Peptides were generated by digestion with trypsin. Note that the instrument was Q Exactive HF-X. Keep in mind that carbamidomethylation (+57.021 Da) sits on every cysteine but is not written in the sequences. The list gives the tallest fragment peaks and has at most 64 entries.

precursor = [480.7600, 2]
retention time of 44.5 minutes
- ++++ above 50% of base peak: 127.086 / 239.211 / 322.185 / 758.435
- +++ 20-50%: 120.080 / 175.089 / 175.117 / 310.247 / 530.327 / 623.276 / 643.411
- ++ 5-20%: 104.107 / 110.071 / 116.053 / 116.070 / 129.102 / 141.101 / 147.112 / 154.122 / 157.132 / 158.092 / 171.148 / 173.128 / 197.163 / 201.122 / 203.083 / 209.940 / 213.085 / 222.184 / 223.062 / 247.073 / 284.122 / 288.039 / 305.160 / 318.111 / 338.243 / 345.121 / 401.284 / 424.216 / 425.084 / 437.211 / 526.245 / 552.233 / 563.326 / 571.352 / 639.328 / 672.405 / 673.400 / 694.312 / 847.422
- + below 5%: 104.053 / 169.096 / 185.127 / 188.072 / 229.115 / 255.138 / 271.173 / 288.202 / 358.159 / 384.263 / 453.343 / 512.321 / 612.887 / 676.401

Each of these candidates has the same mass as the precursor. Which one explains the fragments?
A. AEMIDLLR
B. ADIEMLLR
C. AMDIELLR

Chosen: C (AMDIELLR).

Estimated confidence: good
Marked peaks: {"104.053": "imm(M)", "158.092": "y1-NH3", "175.089": "a2", "175.117": "y1", "203.083": "b2", "271.173": "y2-NH3", "288.202": "y2", "318.111": "b3", "358.159": "int(DIE)", "384.263": "y3-NH3", "401.284": "y3", "512.321": "y4-H2O", "530.327": "y4", "643.411": "y5", "758.435": "y6"}